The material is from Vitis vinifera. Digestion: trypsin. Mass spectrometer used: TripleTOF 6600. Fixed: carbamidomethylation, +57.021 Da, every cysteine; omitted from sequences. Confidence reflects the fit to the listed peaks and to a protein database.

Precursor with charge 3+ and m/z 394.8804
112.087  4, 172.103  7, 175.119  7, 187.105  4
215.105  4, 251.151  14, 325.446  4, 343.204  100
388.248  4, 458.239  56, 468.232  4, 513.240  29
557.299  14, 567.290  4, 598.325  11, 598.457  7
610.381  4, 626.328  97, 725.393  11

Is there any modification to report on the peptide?
Modifications to report: none.

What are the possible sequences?
HLFDLVDPAR
Confidence: 0.99
Close rivals: none found

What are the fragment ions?
343.204 [y3], 626.328 [b5], 458.239 [y4], 513.240 [b4], 251.151 [b2], 557.299 [y5], 598.325 [a5], 725.393 [b6], 172.103 [y3++], 175.119 [y1], 112.087 [R-NH3 immonium], 187.105 [int. VD-CO], 215.105 [int. VD]

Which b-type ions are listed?
b2, b4, b5 and b6.

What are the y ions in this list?
y1, y3, y4 and y5.

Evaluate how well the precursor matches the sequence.
Referenced to the computed m/z of 394.8804, the error is +0.1 ppm.

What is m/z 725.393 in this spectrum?
The peak at m/z 725.393 is b6: the first 6 residues (HLFDLV), charge 1+.